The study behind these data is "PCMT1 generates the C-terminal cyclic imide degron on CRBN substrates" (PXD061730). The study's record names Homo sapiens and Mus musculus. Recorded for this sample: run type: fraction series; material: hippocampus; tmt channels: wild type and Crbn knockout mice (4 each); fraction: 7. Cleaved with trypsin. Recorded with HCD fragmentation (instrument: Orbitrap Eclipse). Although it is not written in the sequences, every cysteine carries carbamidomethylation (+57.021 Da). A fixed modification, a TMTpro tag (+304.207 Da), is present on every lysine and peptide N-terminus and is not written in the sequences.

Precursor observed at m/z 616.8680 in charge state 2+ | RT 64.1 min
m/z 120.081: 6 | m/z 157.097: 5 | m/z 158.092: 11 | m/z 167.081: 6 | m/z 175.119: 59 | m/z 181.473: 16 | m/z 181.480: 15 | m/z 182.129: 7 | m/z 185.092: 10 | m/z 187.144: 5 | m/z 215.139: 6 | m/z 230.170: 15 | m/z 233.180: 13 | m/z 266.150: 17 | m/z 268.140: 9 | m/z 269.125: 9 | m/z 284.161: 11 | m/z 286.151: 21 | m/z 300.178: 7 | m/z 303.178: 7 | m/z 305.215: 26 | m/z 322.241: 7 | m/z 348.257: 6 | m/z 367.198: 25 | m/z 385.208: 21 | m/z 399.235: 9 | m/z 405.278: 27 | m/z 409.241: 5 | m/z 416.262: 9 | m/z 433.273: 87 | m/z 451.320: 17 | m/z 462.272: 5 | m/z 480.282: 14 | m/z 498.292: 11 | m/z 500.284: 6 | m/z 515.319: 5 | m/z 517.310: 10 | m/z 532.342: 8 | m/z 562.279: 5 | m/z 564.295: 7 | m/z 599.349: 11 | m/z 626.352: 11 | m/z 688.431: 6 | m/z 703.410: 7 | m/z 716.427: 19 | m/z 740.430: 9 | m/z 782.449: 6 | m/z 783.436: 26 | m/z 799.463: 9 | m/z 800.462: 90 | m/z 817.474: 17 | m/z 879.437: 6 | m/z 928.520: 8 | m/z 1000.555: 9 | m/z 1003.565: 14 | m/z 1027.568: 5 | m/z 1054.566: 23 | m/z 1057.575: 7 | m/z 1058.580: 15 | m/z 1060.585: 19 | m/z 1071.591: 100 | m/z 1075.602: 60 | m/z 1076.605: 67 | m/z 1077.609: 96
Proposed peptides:
  QPSVTLQR	0.99
Chemical formula: C47[13C]7H94N14[15N]2O16 | Calculated monoisotopic mass: 1231.7209 Da | Precursor error: +0.4 ppm | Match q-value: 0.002 | Organism: Mus musculus | Neutral mass: 1231.721 Da
Peak identities:
m/z 120.081: 6 (?) | m/z 157.097: 5 (?) | m/z 158.092: 11 (y1-NH3) | m/z 167.081: 6 (?) | m/z 175.119: 59 (y1) | m/z 181.473: 16 (?) | m/z 181.480: 15 (?) | m/z 182.129: 7 (?) | m/z 185.092: 10 (?) | m/z 187.144: 5 (?) | m/z 215.139: 6 (?) | m/z 230.170: 15 (?) | m/z 233.180: 13 (?) | m/z 266.150: 17 (PSV-H2O internal) | m/z 268.140: 9 (?) | m/z 269.125: 9 (?) | m/z 284.161: 11 (PSV internal) | m/z 286.151: 21 (y2-NH3) | m/z 300.178: 7 (y5-NH3²⁺) | m/z 303.178: 7 (y2) | m/z 305.215: 26 (tag ion) | m/z 322.241: 7 (?) | m/z 348.257: 6 (?) | m/z 367.198: 25 (?) | m/z 385.208: 21 (PSVT internal) | m/z 399.235: 9 (y3-NH3) | m/z 405.278: 27 (a1) | m/z 409.241: 5 (?) | m/z 416.262: 9 (y3) | m/z 433.273: 87 (b1) | m/z 451.320: 17 (?) | m/z 462.272: 5 (?) | m/z 480.282: 14 (?) | m/z 498.292: 11 (PSVTL internal) | m/z 500.284: 6 (y4-NH3) | m/z 515.319: 5 (?) | m/z 517.310: 10 (y4) | m/z 532.342: 8 (?) | m/z 562.279: 5 (?) | m/z 564.295: 7 (?) | m/z 599.349: 11 (b3-H2O) | m/z 626.352: 11 (PSVTLQ internal) | m/z 688.431: 6 (a4) | m/z 703.410: 7 (y6) | m/z 716.427: 19 (b4) | m/z 740.430: 9 (?) | m/z 782.449: 6 (y7-H2O) | m/z 783.436: 26 (y7-NH3) | m/z 799.463: 9 (b5-H2O) | m/z 800.462: 90 (y7) | m/z 817.474: 17 (b5) | m/z 879.437: 6 (?) | m/z 928.520: 8 (?) | m/z 1000.555: 9 (?) | m/z 1003.565: 14 (?) | m/z 1027.568: 5 (?) | m/z 1054.566: 23 (?) | m/z 1057.575: 7 (?) | m/z 1058.580: 15 (?) | m/z 1060.585: 19 (?) | m/z 1071.591: 100 (?) | m/z 1075.602: 60 (?) | m/z 1076.605: 67 (?) | m/z 1077.609: 96 (?)